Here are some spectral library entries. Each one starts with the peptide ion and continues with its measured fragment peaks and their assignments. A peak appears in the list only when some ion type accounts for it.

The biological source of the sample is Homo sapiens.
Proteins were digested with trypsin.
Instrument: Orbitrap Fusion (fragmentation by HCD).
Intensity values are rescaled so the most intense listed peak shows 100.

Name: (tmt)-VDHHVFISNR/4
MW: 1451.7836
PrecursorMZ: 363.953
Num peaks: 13
120.081 70 immonium F
158.092 12 y1-NH3
175.119 45 y1
230.170 100 tag ion
289.163 17 y2
359.695 60 b4^2
376.193 58 y3
409.229 12 b5^2
444.264 35 b2
497.290 21 int HVFI
553.324 12 a3
563.316 8 b3-H2O
581.323 89 b3
Probability: 99%

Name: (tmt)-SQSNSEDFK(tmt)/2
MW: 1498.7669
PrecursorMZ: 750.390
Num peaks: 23
230.170 100 tag ion
289.207 8 a1
317.201 17 b1
376.275 24 y1
417.264 8 a2
445.259 18 b2
504.296 6 a3
523.342 60 y2
532.293 9 b3
638.368 14 y3
646.331 18 b4
733.368 9 b5
741.375 10 precursor-H2O^2
741.882 12 precursor-NH3^2
767.414 6 y4
834.409 5 a6
854.444 8 y5
862.407 10 b6
968.483 7 y6
977.436 51 b7
1055.510 11 y7
1124.505 8 b8
1166.554 6 y8-NH3
Probability: 99%

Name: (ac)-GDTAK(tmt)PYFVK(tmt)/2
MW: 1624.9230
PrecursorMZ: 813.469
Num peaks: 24
120.081 3 immonium F
230.170 100 tag ion
233.128 3 int PY-CO
261.123 6 int PY
298.103 6 b3-H2O
316.113 5 b3
369.139 5 b4-H2O
376.275 32 y1
408.191 7 int PYF
429.302 3 int AK(tmt)
475.343 12 y2
530.350 6 int TAK(tmt)
620.395 8 y6^2
622.411 13 y3
706.440 13 y8^2
716.411 20 a5
726.403 4 b5-H2O
744.407 42 b5
785.472 9 y4
882.527 60 y5
976.532 4 a7
1004.523 7 b7
1151.584 7 b8
1250.654 4 b9
Probability: 99%

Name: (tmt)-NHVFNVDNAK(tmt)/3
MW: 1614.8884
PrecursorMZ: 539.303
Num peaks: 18
120.080 26 immonium F
230.169 64 tag ion
241.139 25 b2^2
262.117 8 int FN
290.671 28 b3^2
344.211 20 b1
364.206 9 b4^2
376.274 45 y1
421.229 19 b5^2
447.311 15 y2
453.275 24 a2
481.271 100 b2
552.340 8 a3
561.354 26 y3
580.339 19 b3
659.354 7 y4-NH3
676.383 25 y4
727.403 7 b4
Probability: 99%